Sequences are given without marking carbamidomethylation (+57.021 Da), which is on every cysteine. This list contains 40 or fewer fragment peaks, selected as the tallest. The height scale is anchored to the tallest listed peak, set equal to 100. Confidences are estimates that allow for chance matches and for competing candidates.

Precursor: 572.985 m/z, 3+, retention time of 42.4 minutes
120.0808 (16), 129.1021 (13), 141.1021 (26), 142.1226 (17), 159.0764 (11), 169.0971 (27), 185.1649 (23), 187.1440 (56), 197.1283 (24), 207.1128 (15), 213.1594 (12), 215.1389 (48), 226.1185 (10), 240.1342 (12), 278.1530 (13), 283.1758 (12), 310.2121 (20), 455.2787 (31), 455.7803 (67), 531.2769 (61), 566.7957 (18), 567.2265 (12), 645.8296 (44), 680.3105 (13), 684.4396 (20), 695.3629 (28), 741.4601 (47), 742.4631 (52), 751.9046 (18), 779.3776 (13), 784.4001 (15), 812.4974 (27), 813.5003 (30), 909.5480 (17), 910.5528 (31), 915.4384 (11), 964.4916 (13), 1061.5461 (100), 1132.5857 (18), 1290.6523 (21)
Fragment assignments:
y_1-H2O: 129.1021
int AP-CO: 141.1021
int SA: 159.0764
int AP: 169.0971
int LV-CO: 185.1649
a_2: 187.1440
b_2-H2O: 197.1283
int LV: 213.1594
b_2: 215.1389
int APG: 226.1185
int AAP: 240.1342
y_2: 278.1530
int PGK: 283.1758
b_3-H2O: 310.2121
y_9++: 531.2769
y_10++: 566.7957
y_4: 567.2265
y_12++: 645.8296
y_5: 680.3105
y_13++: 695.3629
y_14++: 751.9046
y_6: 779.3776
y_8: 964.4916
y_9: 1061.5461
y_10: 1132.5857
y_12: 1290.6523
Match: ITLVSAAPGKVICEMK
How sure: almost certain, 99%
Other candidates: n/a
Modifications: only the fixed ones; Molecular formula: C75H133N19O22S2; Monoisotopic mass: 1715.9314 Da; Explained intensity: 63%; Backbone bonds with an ion: 10 of 15; Source protein: Acyl-coenzyme A thioesterase 13 (ACOT13, Q9NPJ3); Residues: 28-43; Order not shown by the fragments: I1-T2, S5-A6, G9-K10, C13-E14, M15-K16

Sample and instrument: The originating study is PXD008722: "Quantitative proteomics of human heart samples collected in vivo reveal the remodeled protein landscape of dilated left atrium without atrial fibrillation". Sample organism: Homo sapiens. Sample details: material: right atrium biopsy; clinical group: mitral valve regurgitation; fraction: 5. Protein digestion was performed with trypsin. Run on Q Exactive, fragmented with HCD.